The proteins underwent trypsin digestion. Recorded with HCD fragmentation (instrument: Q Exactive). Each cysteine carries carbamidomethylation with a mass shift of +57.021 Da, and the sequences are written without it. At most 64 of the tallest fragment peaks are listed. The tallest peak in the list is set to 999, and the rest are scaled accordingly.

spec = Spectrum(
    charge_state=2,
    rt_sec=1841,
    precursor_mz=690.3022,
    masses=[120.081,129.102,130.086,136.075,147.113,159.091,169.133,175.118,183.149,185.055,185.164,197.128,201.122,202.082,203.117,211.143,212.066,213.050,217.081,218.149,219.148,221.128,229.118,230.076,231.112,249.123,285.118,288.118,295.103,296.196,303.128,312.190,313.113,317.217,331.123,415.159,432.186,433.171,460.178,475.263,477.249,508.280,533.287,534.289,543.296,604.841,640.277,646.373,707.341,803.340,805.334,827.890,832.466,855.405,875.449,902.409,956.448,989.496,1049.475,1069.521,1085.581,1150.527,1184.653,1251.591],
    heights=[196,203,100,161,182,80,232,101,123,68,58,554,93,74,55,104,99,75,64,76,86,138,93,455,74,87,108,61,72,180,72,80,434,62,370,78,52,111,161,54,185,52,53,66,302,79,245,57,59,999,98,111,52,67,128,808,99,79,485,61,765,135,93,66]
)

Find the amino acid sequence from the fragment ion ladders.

The precursor's neutral mass is 1378.590 Da, given m/z 690.3022 and charge 2+.

The y-ion series, read from the C-terminus, with a start of 19.018 (water plus a proton):
y1 147.113: +128.095 = K
y3 317.217: +170.104 = a gap that fits A + V, or G + L/I (order open)
y4 477.249: +160.032 = C(+57.02)
y5 640.277: +163.028 = M(+31.99)
y6 803.340: +163.063 = Y
y7 902.409: +99.069 = V
y8 1049.475: +147.066 = F
y9 1150.527: +101.052 = T
The last y ion falls 229.07 short of MH+, which corresponds to a gap that fits D + N (order open)

Beginning at a proton (1.007), read the b ions from the N-terminus:
b2 230.076: +229.069 = a gap that fits D + N (order open)
b3 331.123: +101.047 = T

Combined: {229.069}TFVYM(+31.99)C{170.104}K. These steps give only the mass of each gap.

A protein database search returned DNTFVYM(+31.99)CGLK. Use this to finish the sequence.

229.069 Da is DN, whose residues add up to 229.070.
170.104 Da is GL, whose residues add up to 170.106.
The peptide's calculated mass is 1378.590 Da.

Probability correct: 0.90
Fragment assignments: [(147.113, "y1+"), (317.217, "y3+"), (477.249, "y4+"), (640.277, "y5+"), (803.340, "y6+"), (902.409, "y7+"), (1049.475, "y8+"), (1150.527, "y9+"), (230.076, "b2+"), (331.123, "b3+"), (129.102, "y1-H2O+"), (130.086, "y1-NH3+"), (212.066, "b2-H2O+"), (213.050, "b2-NH3+"), (313.113, "b3-H2O+"), (460.178, "b4-H2O+"), (202.082, "a2+"), (303.128, "a3+"), (221.128, "int. TF-CO"), (231.112, "int. TF-H2O"), (249.123, "int. TF"), (120.081, "F immonium"), (136.075, "Y immonium")]